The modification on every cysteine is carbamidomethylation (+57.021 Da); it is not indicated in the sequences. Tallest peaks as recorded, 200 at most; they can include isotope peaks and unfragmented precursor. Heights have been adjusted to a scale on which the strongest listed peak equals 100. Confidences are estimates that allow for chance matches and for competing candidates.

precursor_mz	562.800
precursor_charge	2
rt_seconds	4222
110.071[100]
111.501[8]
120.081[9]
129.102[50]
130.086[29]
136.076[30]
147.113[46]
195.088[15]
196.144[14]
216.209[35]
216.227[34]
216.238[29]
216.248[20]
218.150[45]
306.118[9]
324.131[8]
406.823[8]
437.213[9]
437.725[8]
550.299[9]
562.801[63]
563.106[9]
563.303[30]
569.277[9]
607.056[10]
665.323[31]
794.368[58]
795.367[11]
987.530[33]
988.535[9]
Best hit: HGEILDEIAK, probability 99%
Mods: none; Formula: C49H81N13O17; Monoisotopic mass: 1123.5873 Da; Share of listed intensity explained: 71%; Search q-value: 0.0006; From protein: tRNA-2-methylthio-N(6)-dimethylallyladenosine synthase (miaB, B9L7T3); Protein positions: 358-367; Residues whose order the peaks leave open: none
Identified fragments: imm. H at 110.071 | y1-H2O+ at 129.102 | y1-NH3+ at 130.086 | y1+ at 147.113 | b2+ at 195.088 | y2+ at 218.150 | b3-H2O+ at 306.118 | b3+ at 324.131 | b4+ at 437.213 | b5+ at 550.299 | precursor++ at 562.801 | precursor++ iso1 at 563.303 | b6+ at 665.323 | b7+ at 794.368 | b7+ iso1 at 795.367 | y9+ at 987.530 | y9+ iso1 at 988.535

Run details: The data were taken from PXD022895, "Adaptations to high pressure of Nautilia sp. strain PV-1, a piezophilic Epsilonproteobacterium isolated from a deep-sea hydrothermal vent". The biological material was derived from Nautilia sp. PV-1. Sample details: strain: PV-1; material: cells; genome: NZ_CP026530. Digestion enzyme: trypsin. Run on Q Exactive HF.